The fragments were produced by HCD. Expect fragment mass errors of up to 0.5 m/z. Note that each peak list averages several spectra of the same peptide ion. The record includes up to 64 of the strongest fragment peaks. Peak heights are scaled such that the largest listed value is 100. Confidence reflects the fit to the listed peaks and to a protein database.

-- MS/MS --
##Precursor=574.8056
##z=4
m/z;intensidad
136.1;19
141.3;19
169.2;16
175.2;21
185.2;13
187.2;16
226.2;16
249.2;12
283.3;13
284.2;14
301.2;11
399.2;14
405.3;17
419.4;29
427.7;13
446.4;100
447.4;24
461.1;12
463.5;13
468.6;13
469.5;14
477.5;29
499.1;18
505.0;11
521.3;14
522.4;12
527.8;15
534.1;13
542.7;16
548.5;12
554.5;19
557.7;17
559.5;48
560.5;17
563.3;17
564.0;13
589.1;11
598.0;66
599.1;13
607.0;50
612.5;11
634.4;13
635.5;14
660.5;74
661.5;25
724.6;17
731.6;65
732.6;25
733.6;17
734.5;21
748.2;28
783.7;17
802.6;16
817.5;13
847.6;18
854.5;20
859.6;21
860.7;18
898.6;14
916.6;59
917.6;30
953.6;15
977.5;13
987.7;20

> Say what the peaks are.
  446.4 y4
  660.5 y6
  598.0 b12-18^2
  731.6 y7
  916.6 y10
  607.0 b12^2
  559.5 y5
  917.6 y10 13C
  477.5 b9^2
  748.2 b16^2
  661.5 y6 13C
  732.6 y7 13C
  447.4 y4 13C
  859.6 y9
  175.2 y1
  987.7 y11
  854.5 b8
  560.5 y5 13C
  563.3 b11^2
  783.7 b17^2
  802.6 y8
  953.6 b9
  527.8 b10^2
  898.6 y10-18
  249.2 b4^2
  612.5 b5

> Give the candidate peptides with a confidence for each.
RKPDDNGAVTASPAGGAATLGLTR
Probability: 0.99